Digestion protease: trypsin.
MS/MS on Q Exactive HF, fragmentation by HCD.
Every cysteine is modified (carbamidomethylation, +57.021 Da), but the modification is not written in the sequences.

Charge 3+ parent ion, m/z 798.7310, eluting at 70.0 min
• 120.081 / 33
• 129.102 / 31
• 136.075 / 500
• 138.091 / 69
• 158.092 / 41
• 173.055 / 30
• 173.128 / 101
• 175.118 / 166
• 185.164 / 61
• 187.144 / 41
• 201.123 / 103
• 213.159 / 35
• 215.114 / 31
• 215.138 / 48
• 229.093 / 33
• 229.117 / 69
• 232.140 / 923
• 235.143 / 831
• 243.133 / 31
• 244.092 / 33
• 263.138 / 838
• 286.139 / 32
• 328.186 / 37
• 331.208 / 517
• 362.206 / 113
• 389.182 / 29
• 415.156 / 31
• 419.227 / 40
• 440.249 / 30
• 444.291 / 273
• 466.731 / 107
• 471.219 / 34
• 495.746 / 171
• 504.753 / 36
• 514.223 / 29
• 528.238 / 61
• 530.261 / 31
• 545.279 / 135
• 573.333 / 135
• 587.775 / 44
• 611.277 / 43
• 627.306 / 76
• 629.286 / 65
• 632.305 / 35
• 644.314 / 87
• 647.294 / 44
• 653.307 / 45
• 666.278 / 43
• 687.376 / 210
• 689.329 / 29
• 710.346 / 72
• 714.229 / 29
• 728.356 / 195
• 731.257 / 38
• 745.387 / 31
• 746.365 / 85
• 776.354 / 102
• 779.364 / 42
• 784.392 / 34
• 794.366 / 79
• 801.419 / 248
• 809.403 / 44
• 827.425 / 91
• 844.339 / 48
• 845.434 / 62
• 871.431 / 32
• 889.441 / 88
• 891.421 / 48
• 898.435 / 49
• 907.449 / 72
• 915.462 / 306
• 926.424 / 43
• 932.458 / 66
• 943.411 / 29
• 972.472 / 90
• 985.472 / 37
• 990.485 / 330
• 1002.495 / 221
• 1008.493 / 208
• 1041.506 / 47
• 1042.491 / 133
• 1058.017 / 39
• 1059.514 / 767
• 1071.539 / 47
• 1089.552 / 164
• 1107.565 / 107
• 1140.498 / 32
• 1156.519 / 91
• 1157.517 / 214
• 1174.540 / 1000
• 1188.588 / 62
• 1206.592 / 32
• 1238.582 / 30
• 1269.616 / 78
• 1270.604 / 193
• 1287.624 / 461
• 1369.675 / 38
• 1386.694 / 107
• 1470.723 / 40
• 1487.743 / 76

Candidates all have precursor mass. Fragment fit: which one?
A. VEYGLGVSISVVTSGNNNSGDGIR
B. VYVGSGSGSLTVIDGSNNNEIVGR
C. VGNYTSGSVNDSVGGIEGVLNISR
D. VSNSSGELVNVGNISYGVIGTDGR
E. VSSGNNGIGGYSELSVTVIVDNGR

(B)
For the b and y ions, the match counts are 2 for A, 24 for B, 1 for C, 2 for D and 2 for E.

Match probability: 0.99
Matched peaks:
136.075  imm Y
158.092  y1-NH3
173.055  internal DG
173.128  internal SL-CO
175.118  y1
185.164  internal VI-CO
187.144  internal LT-CO
201.123  internal SL
213.159  internal VI
215.114  y2-NH3
215.138  internal LT
229.093  internal NN
229.117  internal ID
232.140  y2
235.143  a2
243.133  internal EI
244.092  internal NE
263.138  b2
286.139  internal IDG
328.186  internal VID
331.208  y3
362.206  b3
419.227  b4
444.291  y4
471.219  internal NNEI
530.261  y10++
573.333  y5
587.775  y11++
632.305  b7-H2O
644.314  y12++
687.376  y6
689.329  b8-H2O
776.354  b9-H2O
784.392  y7-NH3
794.366  b9
801.419  y7
889.441  b10-H2O
898.435  y8-NH3
907.449  b10
915.462  y8
985.472  y9-NH3
990.485  b11-H2O
1002.495  y9
1008.493  b11
1041.506  y10-H2O
1042.491  y10-NH3
1058.017  y22-NH3++
1059.514  y10
1089.552  b12-H2O
1107.565  b12
1157.517  y11-NH3
1174.540  y11
1269.616  y12-H2O
1270.604  y12-NH3
1287.624  y12
1369.675  y13-NH3
1386.694  y13
1470.723  y14-NH3
1487.743  y14